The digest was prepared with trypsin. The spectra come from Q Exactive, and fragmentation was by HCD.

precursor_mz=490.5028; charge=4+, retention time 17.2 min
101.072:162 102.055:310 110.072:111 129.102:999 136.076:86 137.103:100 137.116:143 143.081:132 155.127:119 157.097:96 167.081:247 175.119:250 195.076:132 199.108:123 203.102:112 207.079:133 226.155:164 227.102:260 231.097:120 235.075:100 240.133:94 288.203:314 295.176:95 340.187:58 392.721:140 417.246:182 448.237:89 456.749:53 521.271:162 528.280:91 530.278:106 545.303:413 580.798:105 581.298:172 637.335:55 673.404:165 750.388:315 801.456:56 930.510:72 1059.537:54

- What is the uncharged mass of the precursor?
  1957.982 Da [(m/z − 1.00728) × 4].

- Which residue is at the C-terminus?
  R, arginine.

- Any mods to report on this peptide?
  Yes, record oxidation on M1.

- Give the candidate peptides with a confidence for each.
  M(ox)SPKPELTEEQKQEIR
Match probability: 99%
Runners-up: -

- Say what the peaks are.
  imm. Q 101.072, imm. E 102.055, y1 175.119, PE-CO internal 199.108, TE-CO internal 203.102, a2 207.079, PK internal 226.155, PE internal 227.102, TE internal 231.097, b2 235.075, y2 288.203, PEL internal 340.187, y6-NH3(2+) 392.721, y3 417.246, y7-H2O(2+) 456.749, y8-H2O(2+) 521.271, y4-NH3 528.280, y8(2+) 530.278, y4 545.303, y9(2+) 580.798, y10(2+) 637.335, y5 673.404, y12(2+) 750.388, y6 801.456, y8 1059.537

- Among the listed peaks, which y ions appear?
  y1, y2, y3, y4, y5, y6, y8, y9, y10 and y12.

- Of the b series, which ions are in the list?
  b2.

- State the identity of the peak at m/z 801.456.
  The ion at m/z 801.456 is y6, corresponding to the last 6 residues (QKQEIR), charge 1+.

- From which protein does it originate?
  Centrin-2 (CETN2, P41208), residues 19 to 34.